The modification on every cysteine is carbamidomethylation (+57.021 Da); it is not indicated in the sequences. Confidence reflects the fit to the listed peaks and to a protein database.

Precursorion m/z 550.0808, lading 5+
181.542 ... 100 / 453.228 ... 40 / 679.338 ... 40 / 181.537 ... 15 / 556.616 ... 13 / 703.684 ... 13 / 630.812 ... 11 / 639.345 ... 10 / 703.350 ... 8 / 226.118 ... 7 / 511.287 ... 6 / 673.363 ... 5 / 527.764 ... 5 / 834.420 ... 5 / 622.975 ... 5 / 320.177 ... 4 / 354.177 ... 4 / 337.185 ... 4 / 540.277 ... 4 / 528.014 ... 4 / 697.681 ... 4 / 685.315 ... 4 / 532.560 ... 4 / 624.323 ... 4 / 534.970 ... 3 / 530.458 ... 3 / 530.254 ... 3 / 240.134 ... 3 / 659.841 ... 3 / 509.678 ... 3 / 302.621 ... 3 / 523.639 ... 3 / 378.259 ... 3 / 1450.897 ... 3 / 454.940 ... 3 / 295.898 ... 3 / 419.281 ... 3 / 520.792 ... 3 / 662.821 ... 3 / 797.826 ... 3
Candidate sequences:
- DKAPVQPQQSPAAAPGGTDEKPSGKER	90%
Error: -0.2 ppm
Taxon: Homo sapiens
Neutral mass: 2745.368 Da
Residues whose order the peaks leave open: D1-V5, P7-S10, P11-A12, G16-K21, P22-R27
Marked peaks: 226.118 = b2-H2O+; 240.134 = int. PAA; 320.177 = b6++; 337.185 = y6++; 354.177 = int. QPQ; 453.228 = y13+++; 511.287 = b5+; 540.277 = b10++; 556.616 = y17+++; 624.323 = b12++; 630.812 = y12++; 639.345 = b6+; 659.841 = b13++; 673.363 = y6+; 679.338 = y13++; 703.350 = y21+++; 703.684 = y21+++ isotope; 834.420 = y17++

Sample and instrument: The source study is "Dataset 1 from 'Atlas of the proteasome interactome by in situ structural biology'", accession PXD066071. Material from Homo sapiens was analysed. Digestion enzyme: trypsin. Acquired on Orbitrap Eclipse.